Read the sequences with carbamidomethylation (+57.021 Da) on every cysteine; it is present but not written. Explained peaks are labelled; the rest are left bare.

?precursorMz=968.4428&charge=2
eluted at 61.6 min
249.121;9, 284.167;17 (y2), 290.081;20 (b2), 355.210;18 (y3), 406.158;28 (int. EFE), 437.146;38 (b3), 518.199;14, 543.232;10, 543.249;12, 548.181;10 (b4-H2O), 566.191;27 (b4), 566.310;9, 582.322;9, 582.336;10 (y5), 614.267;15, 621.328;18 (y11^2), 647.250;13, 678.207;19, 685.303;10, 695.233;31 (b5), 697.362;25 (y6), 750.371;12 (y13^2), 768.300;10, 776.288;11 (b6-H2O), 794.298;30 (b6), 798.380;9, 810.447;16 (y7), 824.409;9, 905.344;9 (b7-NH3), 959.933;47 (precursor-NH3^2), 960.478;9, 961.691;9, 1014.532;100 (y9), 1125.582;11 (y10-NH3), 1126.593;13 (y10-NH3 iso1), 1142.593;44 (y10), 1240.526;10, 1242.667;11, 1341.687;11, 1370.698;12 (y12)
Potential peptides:
1) CEFEEVQGFLDQVAHK (confidence 99%)
Modifications: only the fixed ones; Mass error: -6.3 ppm; Share of listed intensity explained: 73%; Bonds covered: 11 of 15; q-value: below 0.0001; Source protein: Large ribosomal subunit protein uL16m (MRPL16, Q9NX20); Residues: 167-182; Order taken from the database: C1-E2, G8-F9, Q12-V13, H15-K16

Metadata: Source organism: Homo sapiens. Conditions of this sample: strain: FreeStyle 293-F; material: cells; treatment: vehicle (DMSO); time: 10 min. Cleavage enzyme: trypsin.